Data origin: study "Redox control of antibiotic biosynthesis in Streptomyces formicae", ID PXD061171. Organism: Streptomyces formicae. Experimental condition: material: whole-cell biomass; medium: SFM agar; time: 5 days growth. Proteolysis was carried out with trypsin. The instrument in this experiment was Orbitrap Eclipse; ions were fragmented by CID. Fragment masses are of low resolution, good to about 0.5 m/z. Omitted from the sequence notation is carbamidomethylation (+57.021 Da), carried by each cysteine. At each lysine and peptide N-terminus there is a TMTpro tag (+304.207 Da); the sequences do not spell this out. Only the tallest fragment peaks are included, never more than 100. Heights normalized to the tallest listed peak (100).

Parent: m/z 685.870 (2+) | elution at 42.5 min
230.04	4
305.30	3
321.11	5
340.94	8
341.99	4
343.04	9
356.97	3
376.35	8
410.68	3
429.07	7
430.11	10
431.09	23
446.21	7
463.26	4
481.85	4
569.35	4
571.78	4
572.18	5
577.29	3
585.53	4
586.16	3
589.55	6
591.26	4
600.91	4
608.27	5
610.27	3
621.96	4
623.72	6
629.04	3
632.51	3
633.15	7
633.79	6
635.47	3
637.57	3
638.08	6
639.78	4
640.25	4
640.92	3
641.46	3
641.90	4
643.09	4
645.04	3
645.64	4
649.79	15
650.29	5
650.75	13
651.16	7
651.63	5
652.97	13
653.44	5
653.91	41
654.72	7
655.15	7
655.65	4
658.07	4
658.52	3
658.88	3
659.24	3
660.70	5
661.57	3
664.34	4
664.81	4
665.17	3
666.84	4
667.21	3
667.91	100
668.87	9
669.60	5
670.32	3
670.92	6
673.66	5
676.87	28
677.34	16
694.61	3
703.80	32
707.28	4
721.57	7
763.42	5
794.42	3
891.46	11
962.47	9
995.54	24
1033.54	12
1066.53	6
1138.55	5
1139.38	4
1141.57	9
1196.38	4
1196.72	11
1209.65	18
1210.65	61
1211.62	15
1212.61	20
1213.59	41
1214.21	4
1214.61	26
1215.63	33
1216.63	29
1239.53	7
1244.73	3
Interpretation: ASNSVGAAAYR
Reliability: strong
Close rivals: none close
Elemental formula: C52[13C]7H96N16[15N]2O19; Calculated monoisotopic mass: 1369.7275 Da; Share of listed intensity explained: 13%; Bonds covered: 8 of 10; Neutral mass: 1369.725 Da; Peptide ends: one end was not made by the enzyme
Ion assignments:
376.35 b1
577.29 b3
591.26 y6-NH3
608.27 y6
664.34 b4
676.87 prec-H2O(2+)
763.42 b5
794.42 y8
891.46 b7
962.47 b8
995.54 y10
1033.54 b9
1196.72 b10